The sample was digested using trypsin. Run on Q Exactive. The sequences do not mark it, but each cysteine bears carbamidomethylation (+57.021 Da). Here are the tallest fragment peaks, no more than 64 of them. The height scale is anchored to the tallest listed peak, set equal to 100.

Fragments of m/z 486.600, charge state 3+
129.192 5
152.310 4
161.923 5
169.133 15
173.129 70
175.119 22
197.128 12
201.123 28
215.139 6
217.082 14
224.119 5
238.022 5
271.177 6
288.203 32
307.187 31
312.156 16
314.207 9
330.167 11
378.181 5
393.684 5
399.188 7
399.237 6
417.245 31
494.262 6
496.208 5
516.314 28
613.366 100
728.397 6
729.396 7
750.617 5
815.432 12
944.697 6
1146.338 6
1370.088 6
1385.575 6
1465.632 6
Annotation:
  175.12 y1+
  288.20 y2+
  417.25 y3+
  516.31 y4+
  613.37 y5+
  307.19 y5++
  728.40 y6+
  815.43 y7+
  201.12 b2+
  314.21 b3+
  271.18 y2-NH3+
  399.24 y3-H2O+
  173.13 a2+
  729.40 precursor++
  169.13 internal-PV-CO
  197.13 internal-PV
  217.08 internal-SE
  312.16 internal-DPV
  330.17 internal-LSE
  399.19 internal-SDPV
Call: SLLSELSDPVELR
Probability: 99%
Chemical formula: C63H108N16O23
Bond coverage: 9 of 12